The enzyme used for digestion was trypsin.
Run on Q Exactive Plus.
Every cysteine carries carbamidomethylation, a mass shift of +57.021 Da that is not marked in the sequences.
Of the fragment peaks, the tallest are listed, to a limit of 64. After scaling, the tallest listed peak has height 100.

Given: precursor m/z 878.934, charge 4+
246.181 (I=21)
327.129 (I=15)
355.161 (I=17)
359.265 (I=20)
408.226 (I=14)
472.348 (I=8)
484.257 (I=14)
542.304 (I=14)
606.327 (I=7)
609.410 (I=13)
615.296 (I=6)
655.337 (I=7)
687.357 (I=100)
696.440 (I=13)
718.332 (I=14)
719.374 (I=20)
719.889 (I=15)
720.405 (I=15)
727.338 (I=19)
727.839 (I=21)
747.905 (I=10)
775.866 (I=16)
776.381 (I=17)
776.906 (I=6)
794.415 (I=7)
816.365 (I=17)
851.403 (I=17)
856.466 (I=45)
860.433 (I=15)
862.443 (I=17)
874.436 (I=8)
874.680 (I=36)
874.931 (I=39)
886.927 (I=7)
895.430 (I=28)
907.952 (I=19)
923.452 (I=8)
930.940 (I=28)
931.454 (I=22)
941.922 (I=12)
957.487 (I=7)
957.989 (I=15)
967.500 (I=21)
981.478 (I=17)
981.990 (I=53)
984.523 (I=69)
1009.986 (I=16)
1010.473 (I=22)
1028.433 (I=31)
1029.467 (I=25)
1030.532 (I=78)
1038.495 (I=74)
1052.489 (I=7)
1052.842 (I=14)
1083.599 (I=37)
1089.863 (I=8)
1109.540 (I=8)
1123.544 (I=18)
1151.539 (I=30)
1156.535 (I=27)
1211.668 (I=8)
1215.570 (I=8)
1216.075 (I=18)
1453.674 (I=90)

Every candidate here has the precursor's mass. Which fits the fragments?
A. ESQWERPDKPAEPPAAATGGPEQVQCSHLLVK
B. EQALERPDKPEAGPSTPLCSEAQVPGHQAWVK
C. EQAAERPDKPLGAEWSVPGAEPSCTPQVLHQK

Final answer: A, ESQWERPDKPAEPPAAATGGPEQVQCSHLLVK. For the b and y ions, the match counts are 29 for A, 3 for B and 4 for C.

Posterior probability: 0.99
What each peak is:
246.181  y(2)
327.129  b(3)-H2O
355.161  int(PEQ)
359.265  y(3)
408.226  int(PPAAA)
472.348  y(4)
484.257  y(8)-NH3 2+
542.304  y(9) 2+
606.327  y(10) 2+
609.410  y(5)
687.357  y(20) 3+
696.440  y(6)
718.332  b(12)-H2O 2+
719.374  y(12) 2+
727.338  b(12) 2+
727.839  b(12) 2+ isotope
775.866  b(13) 2+
816.365  b(6)
851.403  b(15)-NH3 2+
856.466  y(7)
862.443  y(16) 2+
874.436  prec-H2O 4+
874.680  prec-NH3 4+
874.931  prec-NH3 4+ isotope
886.927  b(16)-NH3 2+
895.430  b(16) 2+
930.940  b(17) 2+
967.500  y(8)-NH3
981.478  b(18) 2+
984.523  y(8)
1009.986  b(19) 2+
1028.433  b(8)
1030.532  y(20) 2+
1038.495  b(20) 2+
1083.599  y(9)
1089.863  b(30) 3+
1151.539  b(22) 2+
1156.535  b(9)
1211.668  y(10)
1215.570  b(23) 2+
1216.075  b(23) 2+ isotope
1453.674  b(12)